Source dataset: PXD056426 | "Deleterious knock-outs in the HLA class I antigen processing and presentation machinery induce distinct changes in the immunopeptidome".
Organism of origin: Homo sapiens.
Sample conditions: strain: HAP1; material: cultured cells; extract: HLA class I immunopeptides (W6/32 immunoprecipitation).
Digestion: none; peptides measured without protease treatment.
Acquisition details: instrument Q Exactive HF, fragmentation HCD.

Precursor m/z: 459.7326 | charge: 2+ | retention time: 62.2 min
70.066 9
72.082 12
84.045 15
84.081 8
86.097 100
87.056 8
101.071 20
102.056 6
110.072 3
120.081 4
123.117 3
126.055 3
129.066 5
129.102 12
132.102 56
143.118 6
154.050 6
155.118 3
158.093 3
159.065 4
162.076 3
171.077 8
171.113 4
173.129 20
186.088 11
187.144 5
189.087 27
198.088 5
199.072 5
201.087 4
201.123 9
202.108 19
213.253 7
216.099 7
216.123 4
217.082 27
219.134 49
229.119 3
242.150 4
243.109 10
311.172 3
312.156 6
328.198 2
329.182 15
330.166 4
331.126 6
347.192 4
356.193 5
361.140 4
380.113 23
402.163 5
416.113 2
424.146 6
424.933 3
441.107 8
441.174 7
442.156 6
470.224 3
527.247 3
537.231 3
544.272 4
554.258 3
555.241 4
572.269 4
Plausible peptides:
1. SENAGIQSL | 0.99
Modifications: none | Chemical formula: C37H63N11O16 | Precursor error: +5.7 ppm | Matched intensity: 69% | Bond coverage: 6 of 8 | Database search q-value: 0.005 | Protein match: Ankycorbin (RAI14, Q9P0K7) | Neutral mass: 917.451 Da | Order not fixed by the main ion series: S1-E2, G5-I6
Labelled peaks:
- y1+, 132.10
- y2+, 219.13
- y3+, 347.19
- b2+, 217.08
- b3+, 331.13
- b4+, 402.16
- b6+, 572.27
- y2-H2O+, 201.12
- y3-H2O+, 329.18
- y3-NH3+, 330.17
- b2-H2O+, 199.07
- b5-H2O+, 441.17
- b5-NH3+, 442.16
- b6-H2O+, 554.26
- b6-NH3+, 555.24
- a2+, 189.09
- a6+, 544.27
- int. AG, 129.07
- int. GI-CO, 143.12
- int. NA-CO, 158.09
- int. GI, 171.11
- int. NA, 186.09
- int. QS-H2O, 198.09
- int. QS, 216.10
- int. IQ, 242.15
- int. NAG, 243.11
- int. NAGI, 356.19
- immonium E-H2O, 84.05
- immonium L/I, 86.10
- immonium N, 87.06
- immonium Q, 101.07
- immonium E, 102.06